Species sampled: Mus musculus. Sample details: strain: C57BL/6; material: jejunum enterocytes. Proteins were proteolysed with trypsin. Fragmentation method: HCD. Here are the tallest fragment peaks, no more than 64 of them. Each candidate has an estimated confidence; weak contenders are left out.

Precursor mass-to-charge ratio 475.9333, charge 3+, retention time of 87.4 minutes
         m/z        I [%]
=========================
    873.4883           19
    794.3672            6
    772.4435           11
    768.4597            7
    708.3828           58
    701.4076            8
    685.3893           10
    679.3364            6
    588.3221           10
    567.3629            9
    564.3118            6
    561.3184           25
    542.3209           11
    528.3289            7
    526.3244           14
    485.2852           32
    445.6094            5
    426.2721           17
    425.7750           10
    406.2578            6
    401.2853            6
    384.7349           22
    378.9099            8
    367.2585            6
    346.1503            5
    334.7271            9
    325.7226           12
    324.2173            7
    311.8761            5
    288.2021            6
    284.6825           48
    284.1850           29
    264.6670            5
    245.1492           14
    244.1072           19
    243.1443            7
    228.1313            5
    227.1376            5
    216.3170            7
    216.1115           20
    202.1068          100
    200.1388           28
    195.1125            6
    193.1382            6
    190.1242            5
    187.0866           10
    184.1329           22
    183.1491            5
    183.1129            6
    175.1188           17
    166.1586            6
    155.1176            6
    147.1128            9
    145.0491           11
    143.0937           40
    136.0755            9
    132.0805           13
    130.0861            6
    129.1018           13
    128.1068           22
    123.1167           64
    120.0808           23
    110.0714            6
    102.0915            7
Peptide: NIDPLTALHYLR
P(correct): 99%
PTMs: none | Calculated monoisotopic mass: 1424.7776 Da | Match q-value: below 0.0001 | From protein: BLOC-2 complex member HPS3 (Hps3, Q91VB4) | Location: 651-662 | Observed mass: 1424.778 Da | Residues the ladder does not order: N1-I2, P4-L5, H9-Y10
Interpreted peaks: 110.0714 is imm. H, 136.0755 is imm. Y, 175.1188 is y1, 200.1388 is a2, 228.1313 is b2, 288.2021 is y2, 485.2852 is y8-NH3++, 542.3209 is y9++, 588.3221 is y4, 701.4076 is y5, 772.4435 is y6, 873.4883 is y7